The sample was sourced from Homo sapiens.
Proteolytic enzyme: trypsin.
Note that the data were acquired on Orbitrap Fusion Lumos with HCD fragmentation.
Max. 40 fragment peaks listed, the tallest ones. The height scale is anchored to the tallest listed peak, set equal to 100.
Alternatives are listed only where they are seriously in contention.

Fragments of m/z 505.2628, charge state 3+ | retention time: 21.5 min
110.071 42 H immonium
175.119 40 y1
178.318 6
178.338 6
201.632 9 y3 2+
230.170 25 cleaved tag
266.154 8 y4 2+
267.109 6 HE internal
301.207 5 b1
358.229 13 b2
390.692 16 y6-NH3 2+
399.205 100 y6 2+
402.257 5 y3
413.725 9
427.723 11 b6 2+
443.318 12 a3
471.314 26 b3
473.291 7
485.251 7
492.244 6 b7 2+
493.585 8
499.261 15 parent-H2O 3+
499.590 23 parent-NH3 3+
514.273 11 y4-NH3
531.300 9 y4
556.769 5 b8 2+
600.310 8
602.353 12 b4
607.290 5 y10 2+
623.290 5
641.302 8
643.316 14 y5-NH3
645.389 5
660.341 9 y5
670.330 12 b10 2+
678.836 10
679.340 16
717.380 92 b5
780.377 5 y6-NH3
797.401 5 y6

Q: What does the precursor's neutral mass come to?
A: The calculation (m/z − 1.00728) × 3 returns 1512.767 Da.

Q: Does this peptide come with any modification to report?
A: Yes: a TMT 6/10/11-plex tag on the N-terminus.

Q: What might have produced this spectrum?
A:
- (+229.16)-AGIMDHEEARR (prob. 99%)

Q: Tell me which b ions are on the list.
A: b1, b2, b3, b4, b5, b6, b7, b8 and b10.